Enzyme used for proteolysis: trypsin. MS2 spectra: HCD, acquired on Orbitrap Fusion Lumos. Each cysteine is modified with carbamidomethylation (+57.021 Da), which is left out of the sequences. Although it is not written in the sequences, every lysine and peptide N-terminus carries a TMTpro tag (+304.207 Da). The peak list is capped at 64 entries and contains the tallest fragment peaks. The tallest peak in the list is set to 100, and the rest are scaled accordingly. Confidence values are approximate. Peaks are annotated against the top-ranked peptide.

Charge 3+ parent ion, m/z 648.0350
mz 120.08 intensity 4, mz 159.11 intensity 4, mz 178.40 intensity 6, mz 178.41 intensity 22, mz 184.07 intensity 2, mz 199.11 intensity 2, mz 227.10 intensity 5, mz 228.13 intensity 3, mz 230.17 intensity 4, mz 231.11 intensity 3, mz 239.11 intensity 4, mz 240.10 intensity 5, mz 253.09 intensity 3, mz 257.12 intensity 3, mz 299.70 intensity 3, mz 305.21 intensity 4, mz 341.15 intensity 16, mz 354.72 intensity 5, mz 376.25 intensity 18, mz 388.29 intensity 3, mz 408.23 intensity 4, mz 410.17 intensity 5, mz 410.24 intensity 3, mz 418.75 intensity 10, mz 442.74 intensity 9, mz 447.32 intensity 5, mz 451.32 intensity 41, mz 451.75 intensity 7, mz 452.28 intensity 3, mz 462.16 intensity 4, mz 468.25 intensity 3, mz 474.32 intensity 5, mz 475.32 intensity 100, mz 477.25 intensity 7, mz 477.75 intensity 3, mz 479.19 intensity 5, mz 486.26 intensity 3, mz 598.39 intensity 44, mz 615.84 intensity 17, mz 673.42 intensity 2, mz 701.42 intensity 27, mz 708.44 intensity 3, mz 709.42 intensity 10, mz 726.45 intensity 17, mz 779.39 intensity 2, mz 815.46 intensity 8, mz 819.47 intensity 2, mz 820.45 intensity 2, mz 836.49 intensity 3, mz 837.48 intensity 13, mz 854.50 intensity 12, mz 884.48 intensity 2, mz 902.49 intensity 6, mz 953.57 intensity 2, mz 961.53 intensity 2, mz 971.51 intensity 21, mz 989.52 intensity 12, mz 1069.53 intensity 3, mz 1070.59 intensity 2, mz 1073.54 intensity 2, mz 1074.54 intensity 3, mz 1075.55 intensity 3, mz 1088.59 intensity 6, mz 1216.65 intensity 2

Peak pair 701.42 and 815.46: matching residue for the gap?
A gap of 114.04 fits asparagine (N), residue mass 114.04.

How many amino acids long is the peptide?
12 residues in total.

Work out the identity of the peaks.
451.32: y1 +K
598.39: y2 +F
299.70: y2^2
726.45: y3 +Q
854.50: y4 +Q
953.57: y5 +V
376.25: b1 +A
475.32: b2 +V
701.42: b4 +PE
815.46: b5 +N
902.49: b6 +S
989.52: b7 +S
1088.59: b8 +V
1216.65: b9 +Q
708.44: y3-18
709.42: y3-17
836.49: y4-18
837.48: y4-17
884.48: b6-18
971.51: b7-18
1070.59: b8-18
447.32: a2
673.42: a4
961.53: a7
199.11: int PE-28
227.10: int PE
228.13: int VQ
257.12: int QQ
341.15: int PEN
120.08: immonium F
305.21: whole tag

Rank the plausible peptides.
1. AVPENSSVQQFK: 0.99

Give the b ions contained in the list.
b1, b2, b4, b5, b6, b7, b8 and b9.

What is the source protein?
Ubiquilin-1 (UBQLN1, Q9UMX0), residues 51 to 62 (not unique: other genes encoding it, 1).